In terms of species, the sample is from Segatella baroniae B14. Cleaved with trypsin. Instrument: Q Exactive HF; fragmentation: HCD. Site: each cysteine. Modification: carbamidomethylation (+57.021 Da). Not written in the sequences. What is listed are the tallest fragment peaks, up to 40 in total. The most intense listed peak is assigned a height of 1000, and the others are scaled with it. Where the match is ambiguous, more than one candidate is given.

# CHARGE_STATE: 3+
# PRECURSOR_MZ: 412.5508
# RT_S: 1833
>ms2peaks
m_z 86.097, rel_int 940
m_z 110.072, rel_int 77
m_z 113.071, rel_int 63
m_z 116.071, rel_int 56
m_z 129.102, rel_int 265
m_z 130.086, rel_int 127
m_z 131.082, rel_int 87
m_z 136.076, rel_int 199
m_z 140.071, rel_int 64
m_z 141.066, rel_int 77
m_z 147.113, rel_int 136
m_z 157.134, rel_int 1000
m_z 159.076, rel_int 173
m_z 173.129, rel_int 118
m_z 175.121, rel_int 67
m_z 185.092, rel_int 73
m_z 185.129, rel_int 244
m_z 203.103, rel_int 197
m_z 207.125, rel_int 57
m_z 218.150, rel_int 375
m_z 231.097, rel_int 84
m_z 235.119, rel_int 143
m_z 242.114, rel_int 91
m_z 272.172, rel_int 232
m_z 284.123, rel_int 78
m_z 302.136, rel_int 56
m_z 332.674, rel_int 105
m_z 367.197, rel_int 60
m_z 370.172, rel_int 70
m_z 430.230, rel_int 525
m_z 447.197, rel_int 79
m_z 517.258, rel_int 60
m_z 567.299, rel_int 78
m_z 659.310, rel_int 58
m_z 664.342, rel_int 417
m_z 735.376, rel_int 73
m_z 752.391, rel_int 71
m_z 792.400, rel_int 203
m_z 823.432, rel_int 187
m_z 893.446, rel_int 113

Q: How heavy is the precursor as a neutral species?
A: Evaluating 3 × (m/z − 1.00728) gives 1234.631 Da.

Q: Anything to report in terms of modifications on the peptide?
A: The answer is no.

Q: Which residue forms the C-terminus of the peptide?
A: Residue: lysine (K).

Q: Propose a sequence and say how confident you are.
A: ALGTTGAPHPDAK
Match confidence: very high
Other contenders: none found

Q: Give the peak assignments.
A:
- imm L/I, 86.097
- imm H, 110.072
- y1-H2O, 129.102
- y1-NH3, 130.086
- int. GT-CO, 131.082
- int. GT-H2O, 141.066
- y1, 147.113
- a2, 157.134
- int. GT, 159.076
- int. TT-H2O, 185.092
- b2, 185.129
- int. TT, 203.103
- int. PH-CO, 207.125
- y2, 218.150
- int. PH, 235.119
- int. PDA, 284.123
- y6^2, 332.674
- y4, 430.230
- int. PHPD, 447.197
- y11-H2O^2, 517.258
- y6, 664.342
- y7, 735.376
- y8, 792.400
- y9, 893.446

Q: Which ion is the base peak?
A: m/z 157.134 is labelled a2, which refers to the first 2 residues (AL), charge 1+, minus CO.

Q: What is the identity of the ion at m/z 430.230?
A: Ion y4 is the peak at m/z 430.230: the last 4 residues (PDAK), charge 1+.